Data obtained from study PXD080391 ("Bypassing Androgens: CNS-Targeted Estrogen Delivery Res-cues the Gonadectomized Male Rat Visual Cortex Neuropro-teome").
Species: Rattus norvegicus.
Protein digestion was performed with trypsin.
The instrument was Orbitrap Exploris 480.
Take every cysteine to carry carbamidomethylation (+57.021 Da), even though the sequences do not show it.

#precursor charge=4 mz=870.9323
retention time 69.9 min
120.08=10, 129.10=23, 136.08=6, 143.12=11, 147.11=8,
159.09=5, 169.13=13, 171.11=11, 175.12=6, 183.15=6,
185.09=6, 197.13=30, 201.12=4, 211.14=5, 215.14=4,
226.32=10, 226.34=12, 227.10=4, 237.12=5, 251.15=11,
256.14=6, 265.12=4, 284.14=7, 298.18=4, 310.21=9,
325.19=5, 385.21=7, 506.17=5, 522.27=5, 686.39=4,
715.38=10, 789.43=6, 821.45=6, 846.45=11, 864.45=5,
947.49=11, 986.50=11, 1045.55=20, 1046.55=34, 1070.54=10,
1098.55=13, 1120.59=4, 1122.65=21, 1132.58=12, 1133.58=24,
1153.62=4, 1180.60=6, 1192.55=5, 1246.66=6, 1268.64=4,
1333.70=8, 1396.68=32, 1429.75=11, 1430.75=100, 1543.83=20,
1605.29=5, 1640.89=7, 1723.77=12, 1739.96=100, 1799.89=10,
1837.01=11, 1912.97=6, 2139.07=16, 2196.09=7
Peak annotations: 147.11 y1 +K, 986.50 y9, 1396.68 y13, 1799.89 y17, 1912.97 y18 +L, 2139.07 y20 +PE, 2196.09 y21 +G, 1098.55 y21 2+, 1605.29 y31 2+, 1070.54 y31 3+, 171.11 b2 +GI, 129.10 y1-H2O, 1268.64 y25-H2O 2+, 143.12 a2, 159.09 Imm-W
Proposed sequence: GITPWSDGLSTGLGPELSSTKPPTDGSQRPQEGK (prob. 90%)
PTMs: none
Theoretical neutral mass: 3479.7169 Da
Bonds covered: 9 of 33
Protein: Rab-like protein 6 (Rabl6, A6JT87)
Taxon: Rattus norvegicus
Stretches of unproven order: G1-I2, P4-L13, P15-E16, S18-K21, P22-D25, G26-G33
Probable co-eluting peptide: VPLPSLSPTMQAGTIAR (2+, m/z 869.98): 175.12 y1, 197.13 b2, 310.21 b3, 1045.55 y10, 1132.58 y11, 1429.75 y14